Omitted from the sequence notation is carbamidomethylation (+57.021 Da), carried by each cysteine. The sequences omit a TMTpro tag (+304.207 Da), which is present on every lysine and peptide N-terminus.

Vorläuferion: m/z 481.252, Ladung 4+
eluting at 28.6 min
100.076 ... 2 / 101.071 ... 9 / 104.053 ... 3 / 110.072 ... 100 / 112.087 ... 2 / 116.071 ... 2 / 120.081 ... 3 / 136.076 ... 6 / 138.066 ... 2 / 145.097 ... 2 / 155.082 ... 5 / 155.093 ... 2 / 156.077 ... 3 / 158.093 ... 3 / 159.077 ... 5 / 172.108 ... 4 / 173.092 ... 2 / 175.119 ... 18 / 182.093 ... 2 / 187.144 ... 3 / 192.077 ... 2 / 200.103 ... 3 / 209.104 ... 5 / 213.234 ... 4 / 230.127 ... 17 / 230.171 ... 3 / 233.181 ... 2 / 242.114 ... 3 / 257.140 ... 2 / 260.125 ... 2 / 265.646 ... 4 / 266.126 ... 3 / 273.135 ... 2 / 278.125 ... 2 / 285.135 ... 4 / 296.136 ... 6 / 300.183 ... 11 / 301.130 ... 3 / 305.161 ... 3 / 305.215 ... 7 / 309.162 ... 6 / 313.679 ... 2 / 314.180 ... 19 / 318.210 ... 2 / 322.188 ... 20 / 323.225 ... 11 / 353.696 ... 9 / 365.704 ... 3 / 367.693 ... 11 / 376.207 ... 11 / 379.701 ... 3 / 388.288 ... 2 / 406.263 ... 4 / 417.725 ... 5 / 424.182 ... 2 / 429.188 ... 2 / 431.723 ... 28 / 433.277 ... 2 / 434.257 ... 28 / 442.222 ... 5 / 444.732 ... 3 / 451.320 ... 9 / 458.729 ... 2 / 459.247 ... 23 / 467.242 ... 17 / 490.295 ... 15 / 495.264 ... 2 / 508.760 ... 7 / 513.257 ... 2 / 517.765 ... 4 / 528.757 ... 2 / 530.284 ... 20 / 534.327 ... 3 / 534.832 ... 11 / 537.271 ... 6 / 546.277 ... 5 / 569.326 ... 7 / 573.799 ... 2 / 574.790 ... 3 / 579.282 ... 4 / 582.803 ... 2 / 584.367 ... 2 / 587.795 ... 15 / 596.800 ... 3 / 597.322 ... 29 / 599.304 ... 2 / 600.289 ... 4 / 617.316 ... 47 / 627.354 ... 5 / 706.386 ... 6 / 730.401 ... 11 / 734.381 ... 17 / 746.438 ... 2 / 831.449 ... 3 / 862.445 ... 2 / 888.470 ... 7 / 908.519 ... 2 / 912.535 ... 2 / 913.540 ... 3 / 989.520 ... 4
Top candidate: EYHQATGTLSAHFR 0.99
Formula: C79[13C]7H129N23[15N]2O25
Theoretical neutral mass: 1920.9767 Da
Explained intensity: 77%
Bonds covered: 13 of 13
Neutral mass: 1920.979 Da
Termini: one end was not made by the enzyme
Residues the ladder does not order: none
Identified fragments:
y1 175.119
y2 322.188
y3 459.247
y3 2+ 230.127
y4 530.284
y4 2+ 265.646
y5 617.316
y5 2+ 309.162
y6 730.401
y6 2+ 365.704
y7 831.449
y8 888.470
y9 989.520
y9 2+ 495.264
b1 434.257
b2 597.322
b3 734.381
b3 2+ 367.693
b4 862.445
b4 2+ 431.723
b5 2+ 467.242
b6 2+ 517.765
b7 2+ 546.277
b8 2+ 596.800
y1-NH3 158.093
y2-NH3 305.161
y3-NH3 442.222
y4-NH3 513.257
y5-H2O 599.304
y5-NH3 600.289
b5-NH3 2+ 458.729
b6-H2O 2+ 508.760
b7-H2O 2+ 537.271
b8-H2O 2+ 587.795
a1 406.263
a2 569.326
a3 706.386
internal AT-CO 145.097
internal AT-H2O 155.082
internal TG 159.077
internal QA-CO 172.108
internal AT 173.092
internal QA 200.103
internal AH 209.104
internal TGT-H2O 242.114
internal HF-CO 257.140
internal TGT 260.125
internal HQ 266.126
internal YH-CO 273.135
internal SAH-H2O 278.125
internal HF 285.135
internal SAH 296.136
internal YH 301.130
internal YHQ 429.188
imm Q 101.071
imm H 110.072
imm R-NH3 112.087
imm F 120.081
imm Y 136.076
cleaved tag 305.215

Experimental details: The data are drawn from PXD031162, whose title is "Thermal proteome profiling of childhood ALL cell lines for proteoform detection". Biological source: Homo sapiens. The peptides come from proteins digested with trypsin. Spectra were recorded on Q Exactive HF using HCD fragmentation.